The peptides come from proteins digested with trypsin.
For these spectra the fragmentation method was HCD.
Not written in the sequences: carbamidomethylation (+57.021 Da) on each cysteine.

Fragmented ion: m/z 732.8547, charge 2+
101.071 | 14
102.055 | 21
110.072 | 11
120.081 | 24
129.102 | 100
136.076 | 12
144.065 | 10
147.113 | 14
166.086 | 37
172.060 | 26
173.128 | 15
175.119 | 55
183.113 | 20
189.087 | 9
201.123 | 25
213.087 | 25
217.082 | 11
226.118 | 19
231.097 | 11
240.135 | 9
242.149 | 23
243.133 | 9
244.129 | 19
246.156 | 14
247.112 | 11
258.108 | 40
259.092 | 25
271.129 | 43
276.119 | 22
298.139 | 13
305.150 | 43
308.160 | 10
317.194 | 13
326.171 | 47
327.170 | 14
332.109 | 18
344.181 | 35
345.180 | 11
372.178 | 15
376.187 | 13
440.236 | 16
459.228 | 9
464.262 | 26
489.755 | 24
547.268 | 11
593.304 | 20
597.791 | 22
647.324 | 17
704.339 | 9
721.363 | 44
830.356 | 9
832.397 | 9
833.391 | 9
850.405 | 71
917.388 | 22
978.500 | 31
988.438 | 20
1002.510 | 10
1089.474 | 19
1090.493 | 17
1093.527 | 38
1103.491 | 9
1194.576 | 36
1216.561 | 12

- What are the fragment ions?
  175.119 (y1 +R); 246.156 (y2 +A); 317.194 (y3 +A); 464.262 (y4 +F); 593.304 (y5 +E); 721.363 (y6 +Q); 850.405 (y7 +E); 978.500 (y8 +K); 489.755 (y8(2+)); 1093.527 (y9 +D); 547.268 (y9(2+)); 1194.576 (y10 +T); 597.791 (y10(2+)); 647.324 (y11(2+) +V); 172.060 (b1 +[Acetyl]-E); 271.129 (b2 +V); 372.178 (b3 +T); 704.339 (y6-NH3); 832.397 (y7-H2O); 144.065 (a1); 243.133 (a2); 344.181 (a3); 173.128 (internal-VT-CO); 183.113 (internal-VT-H2O); 189.087 (internal-TD-CO); 201.123 (internal-VT); 217.082 (internal-TD); 244.129 (internal-DK); 258.108 (internal-EQ); 345.180 (internal-TDK); 101.071 (Imm-Q); 102.055 (Imm-E); 120.081 (Imm-F)

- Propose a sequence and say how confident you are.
  [Acetyl]-EVTDKEQEFAAR
Estimated probability: 0.99

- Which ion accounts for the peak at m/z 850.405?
  m/z 850.405 = y7; the last 7 residues (EQEFAAR), charge 1+.

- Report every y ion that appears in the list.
  y1, y2, y3, y4, y5, y6, y7, y8, y9, y10 and y11.

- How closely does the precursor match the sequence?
  With a calculated m/z of 732.8519, the error comes to +3.8 ppm.